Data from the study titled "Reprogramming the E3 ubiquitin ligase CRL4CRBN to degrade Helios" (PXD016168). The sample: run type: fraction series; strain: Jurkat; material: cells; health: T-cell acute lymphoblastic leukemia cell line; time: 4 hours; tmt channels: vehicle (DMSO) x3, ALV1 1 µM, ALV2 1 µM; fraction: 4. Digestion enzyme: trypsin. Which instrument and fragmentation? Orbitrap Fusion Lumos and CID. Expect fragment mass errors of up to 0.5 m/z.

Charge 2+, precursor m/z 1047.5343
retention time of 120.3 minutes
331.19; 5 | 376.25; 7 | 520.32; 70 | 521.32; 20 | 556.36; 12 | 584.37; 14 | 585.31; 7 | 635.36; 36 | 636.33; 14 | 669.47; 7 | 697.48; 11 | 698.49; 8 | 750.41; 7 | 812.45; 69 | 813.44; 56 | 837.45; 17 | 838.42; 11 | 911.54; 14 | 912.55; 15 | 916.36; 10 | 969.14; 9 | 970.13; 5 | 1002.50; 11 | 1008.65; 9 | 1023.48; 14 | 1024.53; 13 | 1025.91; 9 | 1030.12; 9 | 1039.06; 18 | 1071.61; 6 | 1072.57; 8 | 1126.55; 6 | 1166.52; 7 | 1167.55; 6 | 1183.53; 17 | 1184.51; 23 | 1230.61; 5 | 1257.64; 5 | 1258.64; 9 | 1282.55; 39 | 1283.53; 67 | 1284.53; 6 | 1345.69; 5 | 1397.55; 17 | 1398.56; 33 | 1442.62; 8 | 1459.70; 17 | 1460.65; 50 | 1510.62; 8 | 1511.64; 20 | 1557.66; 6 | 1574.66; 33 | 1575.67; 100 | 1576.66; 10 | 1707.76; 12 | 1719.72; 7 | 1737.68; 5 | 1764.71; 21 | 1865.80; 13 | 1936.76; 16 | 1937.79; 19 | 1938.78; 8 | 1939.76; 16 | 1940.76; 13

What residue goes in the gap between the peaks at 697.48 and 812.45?
The observed gap, 114.97, agrees with the residue mass of aspartate (D), 115.03.

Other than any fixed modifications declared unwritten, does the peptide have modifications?
Yep: a TMT 6/10/11-plex tag on the N-terminus, carbamidomethylation on C8 and a TMT 6/10/11-plex tag on K15.

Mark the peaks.
b_1: 331.19
y_1: 376.25
y_3: 520.32
y_3 isotope: 521.32
a_4: 556.36
b_4: 584.37
b_4 isotope: 585.31
y_4: 635.36
y_4 isotope: 636.33
a_5: 669.47
b_5: 697.48
y_5: 750.41
b_6: 812.45
y_6: 837.45
y_6 isotope: 838.42
b_7: 911.54
y_7: 1023.48
b_8: 1071.61
y_8-NH3: 1166.52
y_8-NH3 isotope: 1167.55
y_8: 1183.53
b_9: 1257.64
y_9: 1282.55
y_10: 1397.55
b_11-NH3: 1442.62
b_11: 1459.70
y_11: 1510.62
b_12-NH3: 1557.66
b_12: 1574.66

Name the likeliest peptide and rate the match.
  [TMT6plex]-TGPVLDVC[Carbamidomethyl]WSDDGSK[TMT6plex], 99%